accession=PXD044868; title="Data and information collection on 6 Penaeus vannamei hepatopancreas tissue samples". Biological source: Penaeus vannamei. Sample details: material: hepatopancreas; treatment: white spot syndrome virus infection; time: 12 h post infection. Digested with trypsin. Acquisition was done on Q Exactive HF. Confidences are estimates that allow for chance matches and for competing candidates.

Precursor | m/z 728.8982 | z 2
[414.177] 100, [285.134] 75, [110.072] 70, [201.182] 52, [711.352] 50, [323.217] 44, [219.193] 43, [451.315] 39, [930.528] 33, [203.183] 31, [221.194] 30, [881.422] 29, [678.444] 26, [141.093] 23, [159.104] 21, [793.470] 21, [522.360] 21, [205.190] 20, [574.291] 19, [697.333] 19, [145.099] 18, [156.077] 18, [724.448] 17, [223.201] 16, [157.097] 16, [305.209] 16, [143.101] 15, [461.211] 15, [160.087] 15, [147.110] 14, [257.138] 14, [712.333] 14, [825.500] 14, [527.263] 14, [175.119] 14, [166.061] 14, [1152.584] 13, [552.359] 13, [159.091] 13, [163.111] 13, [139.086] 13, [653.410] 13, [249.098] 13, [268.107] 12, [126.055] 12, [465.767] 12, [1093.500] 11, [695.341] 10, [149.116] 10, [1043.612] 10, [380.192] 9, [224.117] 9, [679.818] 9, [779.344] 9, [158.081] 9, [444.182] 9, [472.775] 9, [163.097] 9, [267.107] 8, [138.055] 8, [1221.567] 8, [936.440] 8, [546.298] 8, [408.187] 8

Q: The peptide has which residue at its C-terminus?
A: Lysine, symbol K.

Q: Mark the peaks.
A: y1 (451.315), y2 (522.360), y4 (678.444), y5 (793.470), y6 (930.528), y6++ (465.767), y7 (1043.612), b2 (285.134), b3 (414.177), b4 (527.263), b6 (779.344), a2 (257.138), HEI internal (380.192), imm(H) (110.072)

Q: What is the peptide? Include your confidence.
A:
- FHEIHDGVAK(+304.21) - 0.99

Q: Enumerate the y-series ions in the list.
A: y1, y2, y4, y5, y6 and y7.